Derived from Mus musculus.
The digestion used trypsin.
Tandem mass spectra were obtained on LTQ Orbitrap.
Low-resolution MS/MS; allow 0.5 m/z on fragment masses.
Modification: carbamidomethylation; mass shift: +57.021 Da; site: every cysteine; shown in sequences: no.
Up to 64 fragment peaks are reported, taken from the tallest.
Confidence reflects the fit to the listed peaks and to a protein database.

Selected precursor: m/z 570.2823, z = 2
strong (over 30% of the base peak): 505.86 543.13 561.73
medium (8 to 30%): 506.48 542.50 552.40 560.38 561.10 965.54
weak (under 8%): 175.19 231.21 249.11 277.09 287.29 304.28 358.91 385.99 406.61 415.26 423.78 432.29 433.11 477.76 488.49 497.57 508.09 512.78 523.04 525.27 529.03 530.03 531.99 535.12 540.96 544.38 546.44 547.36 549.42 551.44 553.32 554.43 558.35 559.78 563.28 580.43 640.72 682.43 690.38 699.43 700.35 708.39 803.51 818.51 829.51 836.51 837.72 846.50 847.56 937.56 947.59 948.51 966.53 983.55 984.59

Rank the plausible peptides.
EFFRQQER [almost certain, 99%]

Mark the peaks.
561.73 -> precursor-H2O++ | 505.86 -> y7++ | 560.38 -> y4 | 965.54 -> b7 | 552.40 -> a4 | 846.50 -> y6-NH3 | 432.29 -> y3 | 699.43 -> y5-NH3 | 966.53 -> b7 isotope | 175.19 -> y1 | 415.26 -> y3-NH3 | 836.51 -> b6 | 249.11 -> a2 | 937.56 -> a7 | 287.29 -> y2-NH3 | 818.51 -> b6-H2O | 947.59 -> b7-H2O | 847.56 -> y6-NH3 isotope | 433.11 -> y3 isotope | 304.28 -> y2 | 700.35 -> y5-NH3 isotope